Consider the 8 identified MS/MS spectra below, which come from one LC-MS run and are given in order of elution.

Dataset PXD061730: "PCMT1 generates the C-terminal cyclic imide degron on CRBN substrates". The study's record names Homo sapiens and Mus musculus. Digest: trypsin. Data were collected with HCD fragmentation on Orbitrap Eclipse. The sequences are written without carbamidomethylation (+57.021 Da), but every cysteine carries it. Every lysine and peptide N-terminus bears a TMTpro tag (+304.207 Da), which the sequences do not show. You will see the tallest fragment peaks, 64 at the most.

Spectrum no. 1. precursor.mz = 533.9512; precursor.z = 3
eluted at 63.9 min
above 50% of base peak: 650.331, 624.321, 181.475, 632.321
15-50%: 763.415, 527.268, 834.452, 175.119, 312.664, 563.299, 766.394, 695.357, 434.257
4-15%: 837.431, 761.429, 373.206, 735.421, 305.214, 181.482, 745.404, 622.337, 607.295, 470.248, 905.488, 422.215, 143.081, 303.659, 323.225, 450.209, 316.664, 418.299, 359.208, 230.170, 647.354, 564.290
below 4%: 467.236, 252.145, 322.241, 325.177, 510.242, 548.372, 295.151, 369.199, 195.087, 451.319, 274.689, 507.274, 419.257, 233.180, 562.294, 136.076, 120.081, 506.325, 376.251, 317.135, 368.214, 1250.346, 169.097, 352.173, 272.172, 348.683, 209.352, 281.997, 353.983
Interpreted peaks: [(175.119, "y1 +R"), (369.199, "y3 +GH"), (470.248, "y4 +T"), (527.268, "y5 +G"), (624.321, "y6 +P"), (312.664, "y6++"), (695.357, "y7 +A"), (766.394, "y8 +A"), (837.431, "y9 +A"), (434.257, "b1 +E"), (563.299, "b2 +E"), (650.331, "b3 +S"), (763.415, "b4 +I"), (834.452, "b5 +A"), (905.488, "b6 +A"), (295.151, "y2-NH3"), (352.173, "y3-NH3"), (510.242, "y5-NH3"), (607.295, "y6-NH3"), (303.659, "y6-H2O++"), (632.321, "b3-H2O"), (745.404, "b4-H2O"), (622.337, "a3"), (735.421, "a4"), (143.081, "int(AA)"), (169.097, "int(AP)"), (195.087, "int(GH)"), (450.209, "int(PGTGH)"), (305.214, "cleaved tag")]
Peptide: EESIAAAPGTGHR (prob. 99%)
Calculated mass: 1598.8337 Da | Protein: Centrosomal protein kizuna (Kiz, Q3UXL4) | Residues: 554-566 | Neutral mass: 1598.832 Da

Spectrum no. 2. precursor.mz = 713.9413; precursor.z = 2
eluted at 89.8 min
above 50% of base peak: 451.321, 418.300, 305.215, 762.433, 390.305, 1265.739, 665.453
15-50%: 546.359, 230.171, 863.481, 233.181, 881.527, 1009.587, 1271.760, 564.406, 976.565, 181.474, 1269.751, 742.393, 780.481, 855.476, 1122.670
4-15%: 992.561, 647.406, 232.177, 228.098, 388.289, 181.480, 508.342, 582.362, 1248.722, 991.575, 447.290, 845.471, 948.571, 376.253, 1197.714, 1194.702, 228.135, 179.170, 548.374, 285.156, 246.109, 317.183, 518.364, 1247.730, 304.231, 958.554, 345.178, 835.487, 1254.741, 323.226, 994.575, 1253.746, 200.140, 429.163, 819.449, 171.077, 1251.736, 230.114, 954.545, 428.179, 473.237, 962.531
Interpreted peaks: [(451.321, "y1 +K"), (564.406, "y2 +L"), (665.453, "y3 +T"), (780.481, "y4 +D"), (881.527, "y5 +T"), (1009.587, "y6 +Q"), (418.300, "b1 +I"), (546.359, "b2 +Q"), (647.406, "b3 +T"), (762.433, "b4 +D"), (863.481, "b5 +T"), (976.565, "b6 +L"), (991.575, "y6-H2O"), (992.561, "y6-NH3"), (845.471, "b5-H2O"), (958.554, "b6-H2O"), (390.305, "a1"), (518.364, "a2"), (835.487, "a5"), (948.571, "a6"), (230.114, "int(QT)"), (305.215, "cleaved tag")]
Peptide: IQTDTLK (prob. 99%)
Calculated mass: 1425.8688 Da | Protein: Protein GOLM2 (Golm2, Q6P2L7) | Residues: 335-341 | Neutral mass: 1425.868 Da

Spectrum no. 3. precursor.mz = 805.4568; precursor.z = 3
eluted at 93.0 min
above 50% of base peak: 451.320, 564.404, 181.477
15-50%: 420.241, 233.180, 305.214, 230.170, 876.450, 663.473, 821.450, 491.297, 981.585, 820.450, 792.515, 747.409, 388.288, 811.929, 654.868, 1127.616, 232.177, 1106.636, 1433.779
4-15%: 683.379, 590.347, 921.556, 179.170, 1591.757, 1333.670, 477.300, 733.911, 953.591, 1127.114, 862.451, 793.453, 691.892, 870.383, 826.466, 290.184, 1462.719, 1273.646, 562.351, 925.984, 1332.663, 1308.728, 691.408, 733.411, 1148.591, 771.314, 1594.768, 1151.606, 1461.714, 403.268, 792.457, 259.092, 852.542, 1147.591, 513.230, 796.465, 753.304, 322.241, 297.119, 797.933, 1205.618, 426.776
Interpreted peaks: [(451.320, "y1 +K"), (564.404, "y2 +L"), (663.473, "y3 +V"), (792.515, "y4 +E"), (921.556, "y5 +E"), (1106.636, "y7 +GQ"), (1433.779, "y10 +PTE"), (420.241, "b1 +D"), (852.542, "b2 +K"), (426.776, "b2++"), (981.585, "b3 +E"), (491.297, "b3++"), (590.347, "b5++ +PT"), (1308.728, "b6 +E"), (654.868, "b6++"), (683.379, "b7++ +G"), (747.409, "b8++ +Q"), (811.929, "b9++ +E"), (876.450, "b10++ +E"), (925.984, "b11++ +V"), (953.591, "a3"), (259.092, "int(EE)"), (513.230, "int(PTEGQ)"), (562.351, "int(KE)"), (305.214, "cleaved tag")]
Peptide: DKEPTEGQEEVLK (prob. 99%)
Calculated mass: 2413.3522 Da | Protein: SWI/SNF complex subunit SMARCC2 (Smarcc2, Q6PDG5) | Residues: 824-836 | Neutral mass: 2413.349 Da

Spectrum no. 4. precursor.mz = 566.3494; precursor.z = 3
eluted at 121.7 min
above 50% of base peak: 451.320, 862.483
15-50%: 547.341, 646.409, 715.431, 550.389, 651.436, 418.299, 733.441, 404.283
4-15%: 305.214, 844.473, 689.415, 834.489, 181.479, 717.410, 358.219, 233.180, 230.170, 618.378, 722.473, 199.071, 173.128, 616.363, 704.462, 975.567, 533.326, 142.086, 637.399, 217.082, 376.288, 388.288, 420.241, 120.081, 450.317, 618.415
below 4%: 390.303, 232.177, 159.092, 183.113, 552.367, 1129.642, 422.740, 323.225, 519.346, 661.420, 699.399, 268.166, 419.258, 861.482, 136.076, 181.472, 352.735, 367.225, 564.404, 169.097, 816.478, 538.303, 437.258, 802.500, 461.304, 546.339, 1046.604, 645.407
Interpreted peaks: [(451.320, "y1 +K"), (550.389, "y2 +V"), (651.436, "y3 +T"), (722.473, "y4 +A"), (418.299, "b1 +L"), (547.341, "b2 +E"), (646.409, "b3 +V"), (733.441, "b4 +S"), (862.483, "b5 +E"), (975.567, "b6 +L"), (1046.604, "b7 +A"), (704.462, "y4-H2O"), (352.735, "y4-H2O++"), (715.431, "b4-H2O"), (844.473, "b5-H2O"), (1129.642, "b8-H2O"), (390.303, "a1"), (519.346, "a2"), (618.415, "a3"), (834.489, "a5"), (199.071, "int(SE-H2O)"), (217.082, "int(SE)"), (305.214, "cleaved tag")]
Peptide: LEVSELATVK (prob. 99%)
Calculated mass: 1696.0268 Da | Neutral mass: 1696.026 Da

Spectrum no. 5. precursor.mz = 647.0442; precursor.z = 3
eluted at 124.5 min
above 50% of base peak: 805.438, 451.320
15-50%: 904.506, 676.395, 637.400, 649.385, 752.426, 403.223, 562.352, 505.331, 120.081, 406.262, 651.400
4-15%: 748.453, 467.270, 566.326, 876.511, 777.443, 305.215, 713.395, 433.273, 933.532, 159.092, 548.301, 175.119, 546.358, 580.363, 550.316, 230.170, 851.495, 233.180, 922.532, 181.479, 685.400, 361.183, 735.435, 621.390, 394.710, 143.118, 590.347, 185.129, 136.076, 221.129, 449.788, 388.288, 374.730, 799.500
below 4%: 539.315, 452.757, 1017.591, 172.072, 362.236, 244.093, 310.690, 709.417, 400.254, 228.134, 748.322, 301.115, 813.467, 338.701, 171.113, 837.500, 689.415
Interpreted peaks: [(451.320, "y1 +K"), (637.400, "y2 +W"), (752.426, "y3 +D"), (851.495, "y4 +V"), (922.532, "y5 +A"), (406.262, "b1 +T"), (505.331, "b2 +V"), (562.352, "b3 +G"), (676.395, "b4 +N"), (805.438, "b5 +E"), (904.506, "b6 +V"), (1017.591, "b7 +I"), (310.690, "y2-NH3++"), (777.443, "a5"), (876.511, "a6"), (143.118, "int(AV-CO)"), (171.113, "int(AV)"), (172.072, "int(GN)"), (185.129, "int(IA)"), (244.093, "int(NE)"), (301.115, "int(GNE)"), (159.092, "Imm-W"), (305.215, "cleaved tag")]
Peptide: TVGNEVIAVDWK (prob. 99%)
Calculated mass: 1938.1072 Da | Neutral mass: 1938.111 Da

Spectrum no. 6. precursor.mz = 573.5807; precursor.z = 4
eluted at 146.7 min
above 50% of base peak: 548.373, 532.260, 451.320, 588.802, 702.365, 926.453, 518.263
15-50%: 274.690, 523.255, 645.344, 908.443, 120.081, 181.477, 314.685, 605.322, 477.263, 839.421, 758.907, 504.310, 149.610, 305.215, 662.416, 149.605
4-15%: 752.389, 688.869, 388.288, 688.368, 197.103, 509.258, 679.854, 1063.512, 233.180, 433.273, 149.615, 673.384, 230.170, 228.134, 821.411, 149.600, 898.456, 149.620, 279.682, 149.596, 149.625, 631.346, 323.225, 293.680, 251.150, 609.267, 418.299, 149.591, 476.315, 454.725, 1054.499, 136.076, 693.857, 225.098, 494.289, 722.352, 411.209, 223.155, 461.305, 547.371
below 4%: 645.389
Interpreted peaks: [(451.320, "y1 +K"), (548.373, "y2 +P"), (274.690, "y2++"), (662.416, "y3 +N"), (477.263, "b2 +GD"), (605.322, "b3 +Q"), (752.389, "b4 +F"), (839.421, "b5 +S"), (926.453, "b6 +S"), (1063.512, "b7 +H"), (532.260, "b7++"), (588.802, "b8++ +L"), (645.344, "b9++ +I"), (702.365, "b10++ +N"), (758.907, "b11++ +L"), (645.389, "y3-NH3"), (821.411, "b5-H2O"), (908.443, "b6-H2O"), (523.255, "b7-H2O++"), (693.857, "b10-NH3++"), (898.456, "a6"), (197.103, "int(SH-CO)"), (223.155, "int(HL-CO)"), (225.098, "int(SH)"), (228.134, "int(IN)"), (251.150, "int(HL)"), (120.081, "Imm-F"), (305.215, "cleaved tag")]
Peptide: GDQFSSHLINLLNPK (prob. 99%)
Calculated mass: 2290.2931 Da | Protein: Phospholipase A-2-activating protein (Plaa, P27612) | Residues: 635-649 | Neutral mass: 2290.294 Da

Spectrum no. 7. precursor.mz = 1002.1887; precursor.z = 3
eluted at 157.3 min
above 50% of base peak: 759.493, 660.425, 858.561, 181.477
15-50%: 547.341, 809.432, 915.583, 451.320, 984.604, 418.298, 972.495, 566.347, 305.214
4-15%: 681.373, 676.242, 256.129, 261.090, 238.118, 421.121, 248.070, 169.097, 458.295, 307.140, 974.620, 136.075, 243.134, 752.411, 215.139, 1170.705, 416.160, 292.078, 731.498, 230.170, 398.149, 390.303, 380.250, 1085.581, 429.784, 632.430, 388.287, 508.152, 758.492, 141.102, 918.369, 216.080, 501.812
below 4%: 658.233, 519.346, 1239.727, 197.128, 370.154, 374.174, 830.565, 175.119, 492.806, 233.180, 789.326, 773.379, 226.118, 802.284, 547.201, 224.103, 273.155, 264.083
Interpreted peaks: [(451.320, "y1 +K"), (566.347, "y2 +D"), (681.373, "y3 +D"), (752.411, "y4 +A"), (809.432, "y5 +G"), (972.495, "y6 +Y"), (1085.581, "y7 +L"), (418.298, "b1 +L"), (547.341, "b2 +E"), (660.425, "b3 +L"), (759.493, "b4 +V"), (858.561, "b5 +V"), (915.583, "b6 +G"), (1170.705, "b9 +SPA"), (984.604, "b7-H2O"), (1239.727, "b10-H2O"), (390.303, "a1"), (519.346, "a2"), (632.430, "a3"), (731.498, "a4"), (830.565, "a5"), (141.102, "int(PA-CO)"), (169.097, "int(PA)"), (215.139, "int(EL-CO)"), (238.118, "int(SPA-H2O)"), (243.134, "int(EL)"), (248.070, "int(SC)"), (256.129, "int(SPA)"), (261.090, "int(ME)"), (264.083, "int(CM-CO)"), (292.078, "int(CM)"), (374.174, "int(MEL)"), (416.160, "int(PASC)"), (421.121, "int(CME)"), (508.152, "int(SCME)"), (547.201, "int(PASCM)"), (676.242, "int(PASCME)"), (136.075, "Imm-Y"), (305.214, "cleaved tag")]
Peptide: LELVVGSPASCMELELYGADDK (prob. 99%)
Calculated mass: 3003.5430 Da | Protein: Tubulin-folding cofactor B (Tbcb, Q9D1E6) | Residues: 41-62 | Neutral mass: 3003.544 Da

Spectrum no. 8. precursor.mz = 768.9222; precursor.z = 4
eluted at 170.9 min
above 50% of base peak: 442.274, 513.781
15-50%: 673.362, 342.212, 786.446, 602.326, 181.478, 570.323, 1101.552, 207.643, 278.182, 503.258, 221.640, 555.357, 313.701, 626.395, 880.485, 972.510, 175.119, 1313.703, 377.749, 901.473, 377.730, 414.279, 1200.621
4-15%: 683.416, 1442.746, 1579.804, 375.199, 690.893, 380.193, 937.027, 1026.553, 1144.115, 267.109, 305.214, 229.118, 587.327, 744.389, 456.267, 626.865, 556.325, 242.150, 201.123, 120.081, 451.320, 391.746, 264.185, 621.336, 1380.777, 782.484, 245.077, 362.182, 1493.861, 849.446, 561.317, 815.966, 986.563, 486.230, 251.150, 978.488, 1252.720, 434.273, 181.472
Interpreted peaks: [(175.119, "y1 +R"), (375.199, "y3 +AE"), (503.258, "y4 +Q"), (602.326, "y5 +V"), (673.362, "y6 +A"), (786.446, "y7 +I"), (901.473, "y8 +D"), (972.510, "y9 +A"), (1101.552, "y10 +E"), (1200.621, "y11 +V"), (1313.703, "y12 +L"), (1442.746, "y13 +E"), (1579.804, "y14 +H"), (442.274, "b1 +H"), (221.640, "b1++"), (555.357, "b2 +L"), (278.182, "b2++"), (626.395, "b3 +A"), (313.701, "b3++"), (683.416, "b4 +G"), (342.212, "b4++"), (782.484, "b5 +V"), (391.746, "b5++"), (456.267, "b6++ +E"), (1026.553, "b7 +D"), (513.781, "b7++"), (570.323, "b8++ +L"), (1252.720, "b9 +L"), (626.865, "b9++"), (1380.777, "b10 +Q"), (690.893, "b10++"), (1493.861, "b11 +L"), (815.966, "b12++ +H"), (880.485, "b13++ +E"), (587.327, "b13+++"), (937.027, "b14++ +L"), (986.563, "b15++ +V"), (1144.115, "b18++ +EAD"), (486.230, "y4-NH3"), (561.317, "b8-H2O++"), (414.279, "a1"), (201.123, "int(VE-CO)"), (229.118, "int(VE)"), (242.150, "int(LQ)"), (245.077, "int(ED)"), (251.150, "int(LH)"), (267.109, "int(HE)"), (362.182, "int(LHE-H2O)"), (380.193, "int(LHE)"), (305.214, "cleaved tag")]
Peptide: HLAGVEDLLQLHELVEADIAVQAER (prob. 99%)
Calculated mass: 3071.6576 Da | Neutral mass: 3071.660 Da